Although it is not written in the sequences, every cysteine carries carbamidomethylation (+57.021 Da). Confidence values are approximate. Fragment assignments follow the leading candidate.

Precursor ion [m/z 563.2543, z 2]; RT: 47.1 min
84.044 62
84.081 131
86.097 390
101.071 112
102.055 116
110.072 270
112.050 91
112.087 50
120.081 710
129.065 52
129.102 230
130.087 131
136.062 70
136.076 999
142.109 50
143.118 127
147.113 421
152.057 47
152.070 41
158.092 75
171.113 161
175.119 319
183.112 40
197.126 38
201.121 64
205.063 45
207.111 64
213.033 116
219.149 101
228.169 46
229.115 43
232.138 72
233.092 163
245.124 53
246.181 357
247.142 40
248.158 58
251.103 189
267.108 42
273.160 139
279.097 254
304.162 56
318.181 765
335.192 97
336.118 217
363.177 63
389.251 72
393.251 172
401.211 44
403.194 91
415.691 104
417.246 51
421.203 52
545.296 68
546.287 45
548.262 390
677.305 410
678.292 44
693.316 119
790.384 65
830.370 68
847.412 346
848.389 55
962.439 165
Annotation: 84.04 = imm(E-H2O), 86.10 = imm(L/I), 101.07 = imm(Q), 102.06 = imm(E), 112.09 = imm(R-NH3), 136.08 = imm(Y), 143.12 = GL-CO internal, 158.09 = y1-NH3, 171.11 = GL internal, 175.12 = y1, 232.14 = y2, 251.10 = a2, 279.10 = b2, 336.12 = b3, 363.18 = y3, 415.69 = y8-NH3++, 548.26 = y5, 677.31 = y6, 790.38 = y7, 830.37 = y8-NH3, 847.41 = y8, 962.44 = y9
Best candidate: YN(+0.98)GLEGQMGR (confidence 0.99)
PTMs: deamidation on N2 | Chemical formula: C46H72N14O17S | Calculated monoisotopic mass: 1124.4921 Da | Intensity explained: 47% | Bonds covered: 8 of 9 | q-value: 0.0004 | Stretches of unproven order: G6-Q7

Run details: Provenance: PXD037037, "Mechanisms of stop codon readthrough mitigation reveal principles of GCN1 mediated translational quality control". The study covers Caenorhabditis elegans and Homo sapiens. The study examines how metazoan cells clear proteins made by stop codon readthrough into the 3′UTR, involving the BAG6 chaperone complex and the ribosome collision sensor GCN1. Proteomics covers affinity pull-downs (GFP-Trap interactome and mRNA pull-down of a YFP reporter) from C. elegans and samples from human HEK293 cells. The protein sample was treated with trypsin for digestion. The mass spectrometer used was Q Exactive HF, with HCD as the fragmentation method.